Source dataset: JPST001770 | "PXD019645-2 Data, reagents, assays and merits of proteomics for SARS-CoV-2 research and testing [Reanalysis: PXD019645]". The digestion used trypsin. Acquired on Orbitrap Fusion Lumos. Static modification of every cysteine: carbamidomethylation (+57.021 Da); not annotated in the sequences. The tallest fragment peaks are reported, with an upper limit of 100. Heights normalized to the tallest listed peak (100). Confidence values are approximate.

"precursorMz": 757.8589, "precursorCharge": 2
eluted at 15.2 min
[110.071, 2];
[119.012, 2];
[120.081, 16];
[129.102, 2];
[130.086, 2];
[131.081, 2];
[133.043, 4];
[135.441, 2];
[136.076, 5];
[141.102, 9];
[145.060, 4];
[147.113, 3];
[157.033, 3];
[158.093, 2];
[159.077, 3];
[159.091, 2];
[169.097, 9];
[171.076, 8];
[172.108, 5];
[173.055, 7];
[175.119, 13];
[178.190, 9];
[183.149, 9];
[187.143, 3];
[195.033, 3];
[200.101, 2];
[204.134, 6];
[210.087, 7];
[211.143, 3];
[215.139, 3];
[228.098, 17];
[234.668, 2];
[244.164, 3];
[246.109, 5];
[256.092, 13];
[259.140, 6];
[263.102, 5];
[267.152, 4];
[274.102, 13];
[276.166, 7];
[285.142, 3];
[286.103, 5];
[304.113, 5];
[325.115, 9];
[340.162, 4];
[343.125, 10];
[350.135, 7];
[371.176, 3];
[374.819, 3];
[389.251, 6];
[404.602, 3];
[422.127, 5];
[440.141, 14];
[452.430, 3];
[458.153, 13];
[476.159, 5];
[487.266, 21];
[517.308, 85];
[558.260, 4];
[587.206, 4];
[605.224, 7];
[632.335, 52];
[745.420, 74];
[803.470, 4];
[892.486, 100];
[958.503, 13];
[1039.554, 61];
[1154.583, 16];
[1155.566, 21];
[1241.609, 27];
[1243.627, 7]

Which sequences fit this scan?
DGTSDFFLDGALTR
Probability: 99%
Next best: none close

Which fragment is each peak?
120.081: F immonium; 131.081: int. GT-CO; 145.060: a2; 158.093: y1-NH3; 159.077: int. GT; 173.055: b2; 175.119: y1; 187.143: int. LT-CO; 215.139: int. LT; 246.109: a3; 256.092: b3-H2O; 259.140: y2-NH3; 263.102: int. DF; 274.102: b3; 276.166: y2; 286.103: int. TSD-H2O; 304.113: int. TSD; 343.125: b4-H2O; 350.135: int. SDF; 389.251: y3; 458.153: b5-H2O; 476.159: b5; 517.308: y5; 605.224: b6-H2O; 632.335: y6; 745.420: y7; 892.486: y8; 1039.554: y9; 1154.583: y10; 1241.609: y11

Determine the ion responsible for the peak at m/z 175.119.
At m/z 175.119: y1, corresponding to the last residue (R), charge 1+.

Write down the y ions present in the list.
y1, y2, y3, y5, y6, y7, y8, y9, y10 and y11.

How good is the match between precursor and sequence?
Error -1.1 ppm vs. calculated m/z 757.8597.